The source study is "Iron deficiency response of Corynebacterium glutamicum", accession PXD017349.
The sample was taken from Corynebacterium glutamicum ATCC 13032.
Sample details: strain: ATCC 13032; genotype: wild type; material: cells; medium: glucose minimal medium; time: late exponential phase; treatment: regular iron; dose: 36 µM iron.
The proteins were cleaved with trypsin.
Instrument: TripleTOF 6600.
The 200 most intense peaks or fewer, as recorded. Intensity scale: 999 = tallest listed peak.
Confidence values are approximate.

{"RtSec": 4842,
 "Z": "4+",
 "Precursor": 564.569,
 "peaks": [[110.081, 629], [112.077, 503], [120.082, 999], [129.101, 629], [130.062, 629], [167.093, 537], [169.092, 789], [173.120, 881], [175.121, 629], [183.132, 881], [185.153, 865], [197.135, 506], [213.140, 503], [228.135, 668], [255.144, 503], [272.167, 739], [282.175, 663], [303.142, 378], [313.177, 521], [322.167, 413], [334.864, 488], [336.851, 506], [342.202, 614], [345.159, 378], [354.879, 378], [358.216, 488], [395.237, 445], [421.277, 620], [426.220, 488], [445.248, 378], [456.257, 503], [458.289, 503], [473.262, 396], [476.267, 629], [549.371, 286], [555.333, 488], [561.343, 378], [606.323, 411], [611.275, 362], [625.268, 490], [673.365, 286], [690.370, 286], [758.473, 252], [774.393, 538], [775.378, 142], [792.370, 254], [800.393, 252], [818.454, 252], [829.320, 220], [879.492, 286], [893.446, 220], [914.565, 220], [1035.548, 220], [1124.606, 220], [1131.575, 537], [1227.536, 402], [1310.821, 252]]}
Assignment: HGPIALVEEGQPIFVIVPSPR
Probability correct: 90%
Intensity explained: 26%
Cleavages seen: 7 of 20
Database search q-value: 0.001
Protein match: Glutamine--fructose-6-phosphate aminotransferase [isomerizing] (glmS, Q8NND3)
Species: Corynebacterium glutamicum
Precursor neutral mass: 2254.247 Da
Order not shown by the fragments: H1-A5, L6-Q11, P12-I13, F14-I16, P18-S19
Labelled peaks:
mz,ion
175.121,y_1
272.167,y_2
456.257,y_4
555.333,y_5
914.565,y_8
476.267,b_5
1131.575,b_11
255.144,y_2-NH3
167.093,a_2
342.202,int LVE
358.216,int PIF
120.082,immonium F